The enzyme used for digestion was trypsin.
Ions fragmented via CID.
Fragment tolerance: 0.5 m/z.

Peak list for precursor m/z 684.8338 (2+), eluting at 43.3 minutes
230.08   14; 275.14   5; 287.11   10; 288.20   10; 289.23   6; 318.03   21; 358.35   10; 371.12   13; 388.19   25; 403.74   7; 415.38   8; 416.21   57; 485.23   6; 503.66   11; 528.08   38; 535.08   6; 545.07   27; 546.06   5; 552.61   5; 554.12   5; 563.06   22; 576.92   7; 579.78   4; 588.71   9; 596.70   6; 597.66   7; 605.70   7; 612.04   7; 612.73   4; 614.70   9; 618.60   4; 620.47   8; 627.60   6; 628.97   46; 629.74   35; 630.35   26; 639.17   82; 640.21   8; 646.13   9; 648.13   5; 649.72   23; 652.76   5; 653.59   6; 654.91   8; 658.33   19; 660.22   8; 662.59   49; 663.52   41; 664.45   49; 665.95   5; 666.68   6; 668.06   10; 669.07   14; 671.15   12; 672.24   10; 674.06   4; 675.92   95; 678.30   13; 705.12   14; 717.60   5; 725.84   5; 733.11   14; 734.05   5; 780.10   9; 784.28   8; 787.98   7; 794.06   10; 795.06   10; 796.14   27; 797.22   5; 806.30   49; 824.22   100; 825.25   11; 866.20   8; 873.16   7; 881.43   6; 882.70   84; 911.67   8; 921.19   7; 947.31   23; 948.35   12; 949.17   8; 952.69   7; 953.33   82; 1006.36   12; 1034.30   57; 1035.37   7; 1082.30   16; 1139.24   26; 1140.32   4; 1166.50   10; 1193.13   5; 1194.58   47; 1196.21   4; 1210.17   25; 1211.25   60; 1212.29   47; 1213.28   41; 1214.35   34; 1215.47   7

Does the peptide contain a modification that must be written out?
Yes. What should be reported: a TMT 6/10/11-plex tag on the N-terminus, carbamidomethylation on C5 and carbamidomethylation on C8.

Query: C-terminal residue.
It is arginine (R).

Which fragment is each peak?
705.12 [y5] | 806.30 [y6] | 403.74 [y6++] | 953.33 [y7] | 1082.30 [y8] | 287.11 [b1] | 416.21 [b2] | 563.06 [b3] | 664.45 [b4] | 824.22 [b5] | 921.19 [b6] | 1034.30 [b7] | 1194.58 [b8] | 318.03 [y2-NH3] | 646.13 [b4-H2O] | 388.19 [a2] | 535.08 [a3] | 545.07 [y4 or b3-H2O] | 675.92 [parent-H2O++] | 825.25 [b5 13C] | 1035.37 [b7 13C]

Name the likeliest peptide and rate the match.
[TMT6plex]-GEFTC[Carbamidomethyl]PLC[Carbamidomethyl]R
Certainty: high, 99%
Alternative assignments: n/a

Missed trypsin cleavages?
There are none.

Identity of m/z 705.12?
The annotation at m/z 705.12 is y5, which stands for the last 5 residues (CPLCR), charge 1+.